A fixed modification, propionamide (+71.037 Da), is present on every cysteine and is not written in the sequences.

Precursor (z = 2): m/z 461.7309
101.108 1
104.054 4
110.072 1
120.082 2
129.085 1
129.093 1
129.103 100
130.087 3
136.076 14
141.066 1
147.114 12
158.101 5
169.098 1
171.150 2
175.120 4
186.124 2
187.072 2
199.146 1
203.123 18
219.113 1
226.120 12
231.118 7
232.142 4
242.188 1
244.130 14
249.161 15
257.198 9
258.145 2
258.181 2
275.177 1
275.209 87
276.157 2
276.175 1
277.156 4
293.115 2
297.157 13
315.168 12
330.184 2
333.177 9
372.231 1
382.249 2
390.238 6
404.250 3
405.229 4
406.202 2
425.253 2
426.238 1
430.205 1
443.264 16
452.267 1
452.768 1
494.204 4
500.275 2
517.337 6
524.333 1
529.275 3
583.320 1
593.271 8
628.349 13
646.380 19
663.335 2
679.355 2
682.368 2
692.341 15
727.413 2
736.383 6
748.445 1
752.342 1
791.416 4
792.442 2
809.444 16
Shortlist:
1. MVVVM(ox)DGR 0.90
Calculated monoisotopic mass: 921.4412 Da | Error: +6.5 ppm | Explained intensity: 15% | Precursor neutral mass: 921.447 Da
Peak labels:
a2	203.123
y6	692.341
y5	593.271
b2	231.118
y4	494.204
immonium M	104.054
y1	175.120
y2	232.142
y7	791.416
y5-64	529.275
y7-64	727.413
b3	330.184
y4-64	430.205
Probably mixed in: LYELKEK (2+, m/z 461.77): y1 147.114, y2 276.157, b2 277.156, y3 404.250, b3 406.202, y4 517.337, y5 646.380, y6 809.444

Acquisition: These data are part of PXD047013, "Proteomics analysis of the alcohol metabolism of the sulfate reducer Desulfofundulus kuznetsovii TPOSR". Organism: Desulfofundulus sp. TPOSR. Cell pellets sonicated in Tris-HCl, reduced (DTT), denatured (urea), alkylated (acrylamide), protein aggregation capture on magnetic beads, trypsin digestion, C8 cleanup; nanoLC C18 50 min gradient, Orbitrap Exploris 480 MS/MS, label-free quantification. Sample details: strain: TPOSR (DSM 110707); genome: GCF_011393055.1; material: cells; treatment: lactate (20 mM) as electron donor; time: mid-exponential phase. Proteins were digested with trypsin. Fragmentation was carried out by HCD, with Orbitrap Exploris 480 as the instrument.